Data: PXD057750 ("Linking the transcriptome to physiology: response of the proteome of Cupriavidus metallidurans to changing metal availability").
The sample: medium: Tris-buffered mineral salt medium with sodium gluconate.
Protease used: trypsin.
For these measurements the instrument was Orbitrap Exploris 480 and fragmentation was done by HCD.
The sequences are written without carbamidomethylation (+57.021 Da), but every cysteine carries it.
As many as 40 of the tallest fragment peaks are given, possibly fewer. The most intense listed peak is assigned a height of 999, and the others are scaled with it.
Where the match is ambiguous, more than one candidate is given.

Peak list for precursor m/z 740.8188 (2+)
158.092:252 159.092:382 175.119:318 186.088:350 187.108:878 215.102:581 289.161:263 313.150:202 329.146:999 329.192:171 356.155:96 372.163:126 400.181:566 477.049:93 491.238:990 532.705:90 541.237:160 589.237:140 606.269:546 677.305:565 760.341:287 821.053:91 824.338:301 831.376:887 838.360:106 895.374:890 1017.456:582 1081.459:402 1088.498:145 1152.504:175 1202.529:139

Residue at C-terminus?
Arginine, i.e. R.

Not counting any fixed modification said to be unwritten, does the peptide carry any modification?
Yes, this peptide carries oxidation on M7 and deamidation on N9.

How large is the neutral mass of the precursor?
In daltons, 1479.623, from (m/z − 1.00728) × 2.

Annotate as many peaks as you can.
b3+ at 329.146 | y4+ at 491.238 | y8+ at 895.374 | y8-CH4SO+ at 831.376 | a2+ at 187.108 | y9-CH4SO+ at 1017.456 | b2+ at 215.102 | b4+ at 400.181 | y6+ at 677.305 | y5+ at 606.269 | y9+ at 1081.459 | Imm-W at 159.092 | internal-NA at 186.088 | y1+ at 175.119 | y7+ at 824.338 | y7-CH4SO+ at 760.341 | y1-NH3+ at 158.092 | y10+ at 1152.504 | y9++ at 541.237 | y10-CH4SO+ at 1088.498 | y5-NH3+ at 589.237

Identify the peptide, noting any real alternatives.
{"DVNAWAM(ox)AN(deam)GCVR": "99%"}

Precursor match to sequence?
theoretical_mz=740.8190; error=-0.3 ppm.

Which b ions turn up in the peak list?
b2, b3 and b4.

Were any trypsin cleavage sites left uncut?
None.